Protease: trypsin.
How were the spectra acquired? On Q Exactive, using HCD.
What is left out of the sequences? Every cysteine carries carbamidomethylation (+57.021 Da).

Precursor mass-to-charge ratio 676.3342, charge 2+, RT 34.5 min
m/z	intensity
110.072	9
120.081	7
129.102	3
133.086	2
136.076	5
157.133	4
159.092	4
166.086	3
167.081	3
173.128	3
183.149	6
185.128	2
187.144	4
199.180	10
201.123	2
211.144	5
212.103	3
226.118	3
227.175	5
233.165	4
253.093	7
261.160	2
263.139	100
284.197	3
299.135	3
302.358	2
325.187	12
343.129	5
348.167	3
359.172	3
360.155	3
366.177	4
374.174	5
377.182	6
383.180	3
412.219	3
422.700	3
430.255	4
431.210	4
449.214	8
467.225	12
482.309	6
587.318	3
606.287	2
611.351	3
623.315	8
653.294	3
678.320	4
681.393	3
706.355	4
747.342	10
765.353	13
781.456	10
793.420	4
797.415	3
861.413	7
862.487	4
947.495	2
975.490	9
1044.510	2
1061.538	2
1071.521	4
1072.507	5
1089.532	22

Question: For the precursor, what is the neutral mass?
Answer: 1350.654 Da, obtained as 2 × (m/z − 1.00728).

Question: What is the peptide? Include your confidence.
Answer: HDITPNSPLNPF (confidence 99%)

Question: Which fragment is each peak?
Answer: {"immonium H": 110.072, "immonium F": 120.081, "y1": 166.086, "int PL-CO": 183.149, "int PL": 211.144, "int PN": 212.103, "b2": 253.093, "y2": 263.139, "int PNS": 299.135, "int PLN": 325.187, "b3-H2O": 348.167, "y3-H2O": 359.172, "y3-NH3": 360.155, "b3": 366.177, "b7-H2O++": 374.174, "y3": 377.182, "b7++": 383.180, "int NSPL": 412.219, "b8-H2O++": 422.700, "b4-H2O": 449.214, "b4": 467.225, "y5": 587.318, "int PNSPLN": 623.315, "b6": 678.320, "b7-H2O": 747.342, "b7": 765.353, "a9": 947.495, "b9": 975.490, "a10": 1061.538, "b10-H2O": 1071.521, "b10-NH3": 1072.507, "b10": 1089.532}